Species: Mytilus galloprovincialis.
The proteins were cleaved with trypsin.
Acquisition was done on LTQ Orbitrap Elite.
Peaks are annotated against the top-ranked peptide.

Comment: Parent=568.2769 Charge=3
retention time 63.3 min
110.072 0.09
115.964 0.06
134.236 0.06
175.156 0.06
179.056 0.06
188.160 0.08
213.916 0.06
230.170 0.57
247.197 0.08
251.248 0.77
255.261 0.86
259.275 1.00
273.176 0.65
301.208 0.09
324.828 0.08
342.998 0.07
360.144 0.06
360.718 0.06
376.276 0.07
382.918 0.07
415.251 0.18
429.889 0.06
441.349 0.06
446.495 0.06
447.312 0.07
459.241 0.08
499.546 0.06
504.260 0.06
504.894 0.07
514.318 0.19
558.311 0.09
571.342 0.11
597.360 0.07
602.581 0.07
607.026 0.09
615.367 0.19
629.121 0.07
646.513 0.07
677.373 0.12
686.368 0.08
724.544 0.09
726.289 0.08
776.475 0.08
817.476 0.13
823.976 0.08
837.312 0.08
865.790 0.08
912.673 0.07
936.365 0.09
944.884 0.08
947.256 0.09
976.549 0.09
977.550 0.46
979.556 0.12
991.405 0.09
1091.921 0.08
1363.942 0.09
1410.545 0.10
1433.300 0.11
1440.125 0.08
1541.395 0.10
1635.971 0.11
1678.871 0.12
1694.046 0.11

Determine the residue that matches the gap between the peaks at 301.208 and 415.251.
The difference is 114.043, which corresponds to asparagine (N), residue mass 114.043.

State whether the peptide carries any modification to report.
Yes, it is modified: a TMT 6/10/11-plex tag on the N-terminus and carbamidomethylation on C11.

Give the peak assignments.
110.072: H immonium, 230.170: intact tag, 301.208: b1, 415.251: b2, 514.318: b3, 597.360: b4-H2O, 615.367: b4, 726.289: y5, 991.405: y7

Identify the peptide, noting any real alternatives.
[TMT6plex]-ANVTPHQFDEC[Carbamidomethyl]R
Confidence: near certain, 99%

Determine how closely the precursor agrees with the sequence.
That is an error of -0.4 ppm, since the calculated m/z is 568.2771.